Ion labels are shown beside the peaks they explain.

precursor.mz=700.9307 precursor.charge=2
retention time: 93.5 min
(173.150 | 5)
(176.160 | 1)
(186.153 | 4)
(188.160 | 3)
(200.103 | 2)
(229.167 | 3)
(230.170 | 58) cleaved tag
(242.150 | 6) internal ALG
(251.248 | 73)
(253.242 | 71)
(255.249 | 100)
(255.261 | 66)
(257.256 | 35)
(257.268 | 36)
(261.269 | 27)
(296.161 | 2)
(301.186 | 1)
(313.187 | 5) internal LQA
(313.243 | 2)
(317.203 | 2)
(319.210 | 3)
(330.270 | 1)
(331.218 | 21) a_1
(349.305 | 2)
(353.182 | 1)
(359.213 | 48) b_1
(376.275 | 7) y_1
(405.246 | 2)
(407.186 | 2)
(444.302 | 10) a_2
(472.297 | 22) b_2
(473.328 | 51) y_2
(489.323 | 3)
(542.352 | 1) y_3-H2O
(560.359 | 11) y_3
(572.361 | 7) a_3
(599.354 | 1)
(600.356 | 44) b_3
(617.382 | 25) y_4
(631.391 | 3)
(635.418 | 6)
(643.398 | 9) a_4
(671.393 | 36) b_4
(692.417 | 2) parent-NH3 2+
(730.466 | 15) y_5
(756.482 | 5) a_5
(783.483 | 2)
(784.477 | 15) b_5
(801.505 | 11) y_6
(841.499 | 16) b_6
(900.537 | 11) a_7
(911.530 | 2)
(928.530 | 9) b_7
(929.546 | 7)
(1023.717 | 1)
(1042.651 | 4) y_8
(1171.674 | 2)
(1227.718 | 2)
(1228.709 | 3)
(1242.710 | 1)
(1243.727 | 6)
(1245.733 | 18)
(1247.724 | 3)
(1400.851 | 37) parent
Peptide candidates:
1. (tmt)-ELQALGSPK(tmt) (prob. 99%)
Calculated monoisotopic mass: 1399.8441 Da | Cleavages seen: 8 of 8 | From protein: Isochorismatase domain containing 2 (A0A3Q2FC95) | Location: 73-81 | Precursor neutral mass: 1399.847 Da | Order not shown by the fragments: none

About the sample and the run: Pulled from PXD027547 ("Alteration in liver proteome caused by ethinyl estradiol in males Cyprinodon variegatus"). The sample under study is from Cyprinodon variegatus. Conditions of this sample: run type: fraction series; material: liver; sex: male; TMT mix: 5 ethinyl estradiol 100 ng/L pools and 5 solvent control (DMSO) pools; time: 7 days exposure. Proteolysis was carried out with trypsin. The instrument was LTQ Orbitrap Elite.